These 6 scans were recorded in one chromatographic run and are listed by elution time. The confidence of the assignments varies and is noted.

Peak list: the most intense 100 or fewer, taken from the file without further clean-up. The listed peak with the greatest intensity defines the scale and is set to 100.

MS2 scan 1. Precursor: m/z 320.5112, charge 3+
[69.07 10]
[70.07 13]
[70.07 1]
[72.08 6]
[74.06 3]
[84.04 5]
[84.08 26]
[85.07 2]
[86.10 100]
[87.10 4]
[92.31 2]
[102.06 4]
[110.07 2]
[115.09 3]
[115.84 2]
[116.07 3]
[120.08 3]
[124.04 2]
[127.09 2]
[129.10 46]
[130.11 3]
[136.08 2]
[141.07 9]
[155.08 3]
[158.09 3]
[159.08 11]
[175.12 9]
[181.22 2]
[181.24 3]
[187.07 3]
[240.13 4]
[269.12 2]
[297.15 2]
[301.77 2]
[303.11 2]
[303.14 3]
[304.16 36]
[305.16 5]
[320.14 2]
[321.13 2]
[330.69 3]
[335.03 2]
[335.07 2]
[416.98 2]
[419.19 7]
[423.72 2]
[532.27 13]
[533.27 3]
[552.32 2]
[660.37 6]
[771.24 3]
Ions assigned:
- y1 +R, 175.12
- y2 +E, 304.16
- y3 +D, 419.19
- y4 +L, 532.27
- y5 +K, 660.37
- y5^2+, 330.69
- y7^2+ +GE, 423.72
- y1-NH3, 158.09
- internal GE-CO, 159.08
- internal GE, 187.07
- immonium E-H2O, 84.04
- immonium K-NH3, 84.08
- immonium L/I, 86.10
- immonium E, 102.06
- immonium L/I isotope, 87.10
- y2 isotope, 305.16
- y4 isotope, 533.27
Hits:
  IGEKLDER [firm]
PTMs: none
Monoisotopic mass: 958.5084 Da
Share of listed intensity explained: 62%
Order taken from the database: G2-E3

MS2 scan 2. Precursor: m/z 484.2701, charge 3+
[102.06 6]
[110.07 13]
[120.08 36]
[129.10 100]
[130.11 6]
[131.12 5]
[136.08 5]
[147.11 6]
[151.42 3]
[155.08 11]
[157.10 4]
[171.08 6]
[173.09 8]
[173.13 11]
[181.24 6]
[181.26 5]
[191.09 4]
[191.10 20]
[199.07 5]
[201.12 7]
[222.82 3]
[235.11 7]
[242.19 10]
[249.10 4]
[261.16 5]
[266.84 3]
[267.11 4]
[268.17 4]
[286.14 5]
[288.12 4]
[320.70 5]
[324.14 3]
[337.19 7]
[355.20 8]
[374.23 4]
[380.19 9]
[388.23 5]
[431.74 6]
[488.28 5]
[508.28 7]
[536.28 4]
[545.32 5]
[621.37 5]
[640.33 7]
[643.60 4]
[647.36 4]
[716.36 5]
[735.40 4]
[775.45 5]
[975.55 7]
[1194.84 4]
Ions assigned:
- y2 +TA, 191.10
- b2 +IK, 242.19
- b5 +IEH, 621.37
- b7 +PG, 775.45
- b7^2+, 388.23
- b9 +LS, 975.55
- b9^2+, 488.28
- y2-H2O, 173.09
- y3-H2O, 288.12
- immonium E, 102.06
- immonium H, 110.07
Hits:
  IKIEHPGLSIGDTA [fair]

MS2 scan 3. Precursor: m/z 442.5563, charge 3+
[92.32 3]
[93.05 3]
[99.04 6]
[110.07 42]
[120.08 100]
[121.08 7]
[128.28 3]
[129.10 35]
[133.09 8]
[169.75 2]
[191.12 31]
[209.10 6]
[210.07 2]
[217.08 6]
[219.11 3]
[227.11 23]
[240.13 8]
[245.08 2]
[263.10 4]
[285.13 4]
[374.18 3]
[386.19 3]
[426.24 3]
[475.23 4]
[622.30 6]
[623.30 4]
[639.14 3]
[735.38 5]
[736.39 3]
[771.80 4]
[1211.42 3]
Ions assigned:
- y2 +HA, 227.11
- y3 +F, 374.18
- y4 +T, 475.23
- y5 +F, 622.30
- y6 +L, 735.38
- b2 +AF, 219.11
- y2-H2O, 209.10
- a2, 191.12
- internal DE-CO, 217.08
- internal DE, 245.08
- internal FD, 263.10
- internal FH, 285.13
- internal TFH, 386.19
- immonium H, 110.07
- immonium F, 120.08
- immonium F isotope, 121.08
- y5 isotope, 623.30
- y6 isotope, 736.39
Hits:
  AFDEKLFTFHA [firm]
PTMs: none
Monoisotopic mass: 1324.6452 Da
Share of listed intensity explained: 75%
Order taken from the database: A1-F2, D3-K5, H10-A11

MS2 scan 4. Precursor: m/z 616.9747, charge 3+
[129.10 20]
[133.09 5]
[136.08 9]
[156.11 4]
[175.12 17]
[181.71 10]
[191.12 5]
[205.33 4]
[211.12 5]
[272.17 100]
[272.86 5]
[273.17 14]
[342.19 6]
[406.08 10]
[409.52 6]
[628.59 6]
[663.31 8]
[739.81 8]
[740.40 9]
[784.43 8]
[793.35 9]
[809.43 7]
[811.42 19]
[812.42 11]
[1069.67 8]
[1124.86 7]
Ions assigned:
- y1 +R, 175.12
- y2 +P, 272.17
- y5 +FED, 663.31
- b3 +ARN, 342.19
- b8, 811.42
- b2-NH3, 211.12
- y2 isotope, 273.17
- b8 isotope, 812.42
Hits:
  ARNPPGFAFVEFEDPR [good]
PTMs: none
Monoisotopic mass: 1847.8955 Da
Share of listed intensity explained: 56%
Order taken from the database: A1-N3, P4-A8, F9-E11, F12-D14

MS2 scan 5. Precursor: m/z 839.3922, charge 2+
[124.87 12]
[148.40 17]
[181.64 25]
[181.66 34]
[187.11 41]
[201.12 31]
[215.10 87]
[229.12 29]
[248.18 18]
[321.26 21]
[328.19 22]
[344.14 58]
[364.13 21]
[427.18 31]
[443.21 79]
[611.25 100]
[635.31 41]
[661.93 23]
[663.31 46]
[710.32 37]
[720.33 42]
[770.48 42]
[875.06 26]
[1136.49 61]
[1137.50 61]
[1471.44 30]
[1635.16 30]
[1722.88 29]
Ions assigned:
- y5, 611.25
- y6 +V, 710.32
- y10, 1136.49
- b2 +VD, 215.10
- b3 +I, 328.19
- b4 +D, 443.21
- a2, 187.11
- internal DI-CO, 201.12
- internal DI, 229.12
- internal DID, 344.14
- internal DVPD, 427.18
- internal PDVDVH, 663.31
Hits:
  VDIDVPDVDVHGPDW [good]
PTMs: none
Monoisotopic mass: 1676.7682 Da
Share of listed intensity explained: 57%
Order taken from the database: V1-D2, P6-D9, H11-W15

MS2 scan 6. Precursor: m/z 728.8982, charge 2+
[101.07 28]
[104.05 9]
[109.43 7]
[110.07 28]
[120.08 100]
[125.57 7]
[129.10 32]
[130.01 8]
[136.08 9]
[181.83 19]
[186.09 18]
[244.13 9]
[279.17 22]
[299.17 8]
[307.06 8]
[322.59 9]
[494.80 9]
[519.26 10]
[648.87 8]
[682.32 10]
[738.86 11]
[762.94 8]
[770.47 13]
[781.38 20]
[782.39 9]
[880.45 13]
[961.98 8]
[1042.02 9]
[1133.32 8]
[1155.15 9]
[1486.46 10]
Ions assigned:
- y2 +FL, 279.17
- b5, 519.26
- b6 +Y, 682.32
- b7 +V, 781.38
- b8 +V, 880.45
- immonium Q, 101.07
- immonium F, 120.08
- immonium Y, 136.08
- b7 isotope, 782.39
Hits:
  GFDKAYVVLGQFL [good]
PTMs: none
Monoisotopic mass: 1455.7762 Da
Share of listed intensity explained: 47%
Order taken from the database: G1-A5, L9-Q11, F12-L13

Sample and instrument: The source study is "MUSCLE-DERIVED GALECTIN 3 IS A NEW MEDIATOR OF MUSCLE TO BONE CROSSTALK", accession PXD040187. Sample organism: Mus musculus. The study asks whether galectin-3 released by differentiating or mechanically strained muscle cells acts as a myokine that impairs osteoblast differentiation. Proteomics covered secretomes of differentiating C2C12 myoblasts and lysates of MC-3T3 osteoblast progenitors differentiated for 0 or 3 days with or without recombinant galectin-3. enzyme=trypsin. MS/MS acquired on Q Exactive.